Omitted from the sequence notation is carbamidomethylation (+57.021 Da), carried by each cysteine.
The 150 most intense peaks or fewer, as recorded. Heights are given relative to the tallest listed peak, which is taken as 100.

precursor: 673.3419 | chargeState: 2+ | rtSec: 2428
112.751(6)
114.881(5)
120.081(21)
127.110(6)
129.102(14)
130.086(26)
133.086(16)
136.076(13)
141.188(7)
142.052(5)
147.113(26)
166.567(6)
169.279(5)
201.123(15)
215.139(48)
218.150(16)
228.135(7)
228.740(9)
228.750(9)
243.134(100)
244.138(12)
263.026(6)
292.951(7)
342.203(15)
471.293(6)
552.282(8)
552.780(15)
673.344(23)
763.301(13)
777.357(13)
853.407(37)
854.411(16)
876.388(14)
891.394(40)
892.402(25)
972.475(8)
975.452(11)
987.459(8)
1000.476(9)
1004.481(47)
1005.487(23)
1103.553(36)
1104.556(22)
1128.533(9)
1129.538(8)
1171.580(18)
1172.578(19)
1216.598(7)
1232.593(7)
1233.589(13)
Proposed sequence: LEVLNFDFQAK and a sodium ion in place of a proton (+21.982 Da), position not fixed by the fragments (strong)
Precursor neutral mass: 1344.669 Da
Matched peaks: {"243.134": "b2", "215.139": "a2", "1004.481": "y8", "891.394": "y7", "853.407": "b7", "1103.553": "y9", "130.086": "y1-NH3", "147.113": "y1", "892.402": "y7 M+1", "673.344": "parent(2+)", "1005.487": "y8 M+1", "1104.556": "y9 M+1", "120.081": "F immonium", "854.411": "b7 M+1", "218.150": "y2", "342.203": "b3", "201.123": "y2-NH3", "129.102": "y1-H2O", "777.357": "y6", "244.138": "b2 M+1", "1128.533": "b9", "1000.476": "b8", "552.282": "y9(2+)", "1129.538": "b9 M+1", "987.459": "y8-NH3", "972.475": "a8", "1232.593": "y10", "228.135": "internal LN"}

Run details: Cleaved with trypsin. The instrument used was Q Exactive.